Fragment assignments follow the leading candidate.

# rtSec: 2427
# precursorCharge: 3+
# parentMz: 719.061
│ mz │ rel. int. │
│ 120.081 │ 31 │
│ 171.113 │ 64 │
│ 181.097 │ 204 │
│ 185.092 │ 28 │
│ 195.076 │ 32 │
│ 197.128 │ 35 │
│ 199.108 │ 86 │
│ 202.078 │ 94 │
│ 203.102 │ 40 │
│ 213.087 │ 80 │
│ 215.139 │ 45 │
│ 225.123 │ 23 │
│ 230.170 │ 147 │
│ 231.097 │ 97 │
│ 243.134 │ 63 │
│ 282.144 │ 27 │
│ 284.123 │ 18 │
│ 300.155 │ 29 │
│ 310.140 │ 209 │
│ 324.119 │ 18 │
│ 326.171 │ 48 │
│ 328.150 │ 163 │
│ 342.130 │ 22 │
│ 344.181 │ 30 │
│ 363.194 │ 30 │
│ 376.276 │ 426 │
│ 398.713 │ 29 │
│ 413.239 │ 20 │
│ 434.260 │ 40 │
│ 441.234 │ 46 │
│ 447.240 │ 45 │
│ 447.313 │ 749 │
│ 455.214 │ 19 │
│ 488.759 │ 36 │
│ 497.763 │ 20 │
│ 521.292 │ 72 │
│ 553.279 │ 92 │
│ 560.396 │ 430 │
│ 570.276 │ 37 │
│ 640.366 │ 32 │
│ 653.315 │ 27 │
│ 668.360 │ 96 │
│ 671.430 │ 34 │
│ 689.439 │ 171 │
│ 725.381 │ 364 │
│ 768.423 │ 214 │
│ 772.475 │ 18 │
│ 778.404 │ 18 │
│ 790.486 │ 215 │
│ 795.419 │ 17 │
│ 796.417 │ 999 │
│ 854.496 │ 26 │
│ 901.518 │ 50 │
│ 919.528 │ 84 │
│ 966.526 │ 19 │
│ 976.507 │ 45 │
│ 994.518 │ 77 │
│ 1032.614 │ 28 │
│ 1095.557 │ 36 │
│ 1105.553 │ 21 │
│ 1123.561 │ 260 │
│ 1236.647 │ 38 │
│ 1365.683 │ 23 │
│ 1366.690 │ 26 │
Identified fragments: {"y1": 376.276, "y2": 447.313, "y3": 560.396, "y4": 689.439, "y5": 790.486, "y6": 919.528, "y7": 1032.614, "b2": 434.260, "b3": 521.292, "b4": 668.360, "b5": 725.381, "b6": 796.417, "b8": 994.518, "b9": 1123.561, "b10": 1236.647, "b11": 1365.683, "y4-H2O": 671.430, "y5-H2O": 772.475, "y6-H2O": 901.518, "b6-H2O": 778.404, "b8-H2O": 976.507, "b9-H2O": 1105.553, "a4": 640.366, "a6": 768.423, "a8": 966.526, "PT-CO internal": 171.113, "PT-H2O internal": 181.097, "PT internal": 199.108, "TE-CO internal": 203.102, "TE-H2O internal": 213.087, "EL-CO internal": 215.139, "EL-H2O internal": 225.123, "TE internal": 231.097, "EL internal": 243.134, "PTE-H2O internal": 310.140, "TEL-H2O internal": 326.171, "PTE internal": 328.150, "TEL internal": 344.181, "PTEL internal": 441.234, "PTELE internal": 570.276, "imm(F)": 120.081, "whole tag": 230.170, "b11 iso1": 1366.690}
Top hit: [TMT6plex]-GFSFGAPTELETEIAK[TMT6plex]
Posterior probability: 0.99
Modifications: a TMT 6/10/11-plex tag on the N-terminus and a TMT 6/10/11-plex tag on K16
Chemical formula: C93[13C]8H157N19[15N]2O30
Monoisotopic mass: 2154.1614 Da
Explained intensity: 90%
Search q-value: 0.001
Residues whose order the peaks leave open: G1-F2, P7-T8

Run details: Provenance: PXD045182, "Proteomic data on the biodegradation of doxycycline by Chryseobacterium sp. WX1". The sample material stems from Chryseobacterium sp. P567. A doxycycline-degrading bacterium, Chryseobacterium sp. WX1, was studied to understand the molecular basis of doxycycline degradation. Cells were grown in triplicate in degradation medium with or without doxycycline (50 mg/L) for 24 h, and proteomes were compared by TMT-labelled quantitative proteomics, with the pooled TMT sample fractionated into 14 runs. Sample details: strain: WX1; material: cells; time: 24 h; medium: doxycycline degradation medium. The protease used was trypsin. Which instrument and fragmentation? Orbitrap Exploris 480 and HCD.